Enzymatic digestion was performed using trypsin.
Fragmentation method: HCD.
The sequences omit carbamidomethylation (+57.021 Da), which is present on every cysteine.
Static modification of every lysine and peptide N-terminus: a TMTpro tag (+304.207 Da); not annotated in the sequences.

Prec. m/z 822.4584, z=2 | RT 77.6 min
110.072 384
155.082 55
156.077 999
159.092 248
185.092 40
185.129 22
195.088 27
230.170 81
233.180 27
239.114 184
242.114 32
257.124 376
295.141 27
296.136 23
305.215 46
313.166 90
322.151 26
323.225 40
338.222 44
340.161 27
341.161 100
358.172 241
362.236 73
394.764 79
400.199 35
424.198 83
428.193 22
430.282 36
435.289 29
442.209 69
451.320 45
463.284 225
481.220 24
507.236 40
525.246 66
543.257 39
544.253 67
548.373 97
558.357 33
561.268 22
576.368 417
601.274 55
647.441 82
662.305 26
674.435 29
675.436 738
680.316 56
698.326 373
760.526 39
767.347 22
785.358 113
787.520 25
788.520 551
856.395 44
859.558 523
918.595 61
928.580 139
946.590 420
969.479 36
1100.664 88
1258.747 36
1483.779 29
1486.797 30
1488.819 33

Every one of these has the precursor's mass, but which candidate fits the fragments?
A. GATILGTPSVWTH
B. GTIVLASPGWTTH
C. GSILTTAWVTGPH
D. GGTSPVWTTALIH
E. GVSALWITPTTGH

The answer is B, GTIVLASPGWTTH.

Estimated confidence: very high, 99%
Assignments:
156.08,y1
257.12,y2
358.17,y3
544.25,y4
601.27,y5
698.33,y6
785.36,y7
856.40,y8
969.48,y9
362.24,b1
463.28,b2
576.37,b3
675.44,b4
788.52,b5
859.56,b6
946.59,b7
1100.66,b9
239.11,y2-18
340.16,y3-18
680.32,y6-18
767.35,y7-18
558.36,b3-18
928.58,b7-18
435.29,a2
548.37,a3
647.44,a4
760.53,a5
918.60,a7
155.08,int(PG)
185.09,int(SP)
185.13,int(LA)
242.11,int(SPG)
341.16,int(PGW)
428.19,int(SPGW)
442.21,int(PGWT)
543.26,int(PGWTT)
110.07,Imm-H
159.09,Imm-W
305.22,intact tag